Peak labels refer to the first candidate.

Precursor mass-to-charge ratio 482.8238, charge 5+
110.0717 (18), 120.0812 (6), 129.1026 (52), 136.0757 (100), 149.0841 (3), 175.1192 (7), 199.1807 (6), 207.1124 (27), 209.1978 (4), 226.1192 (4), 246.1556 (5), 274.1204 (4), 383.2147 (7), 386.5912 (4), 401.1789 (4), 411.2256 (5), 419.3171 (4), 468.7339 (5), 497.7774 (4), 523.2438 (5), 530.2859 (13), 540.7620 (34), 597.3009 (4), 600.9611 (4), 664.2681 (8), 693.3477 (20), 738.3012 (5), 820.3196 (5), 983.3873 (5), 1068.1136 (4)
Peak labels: {"imm(H)": 110.0717, "imm(F)": 120.0812, "imm(Y)": 136.0757, "y1": 175.1192, "a2": 207.1124, "y2": 246.1556, "y3": 383.2147, "y6^2": 411.2256, "y7^2": 468.7339, "y4": 530.2859, "y9^2": 540.7620, "y10^2": 597.3009, "y5": 693.3477}
Ranked matches:
1. AYSDM(ox)REANYIGSDKYFHAR: strong
Mods: oxidation on M5; Formula: C105H152N30O34S; Mass error: +0.8 ppm; Explained intensity: 67%; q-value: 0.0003; Observed mass: 2409.083 Da

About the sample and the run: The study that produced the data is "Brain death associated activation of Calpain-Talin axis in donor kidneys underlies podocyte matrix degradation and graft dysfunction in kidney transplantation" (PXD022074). The sample is from Homo sapiens. The study asks whether proteolytic degradation of podocyte cytoskeletal proteins in kidneys donated after brain death relates to post-transplant graft dysfunction. Pooled donor kidney biopsies from suboptimal and good outcome groups were separated by SDS-PAGE, and gel lanes were cut into slices for protein topography and migration analysis (PROTOMAP). Each pool was run in two aliquot lanes. The sample: run type: fraction series; material: kidney cortex biopsy, pooled; fraction: gel slice 23. The protease here was trypsin. Recorded on Q Exactive HF.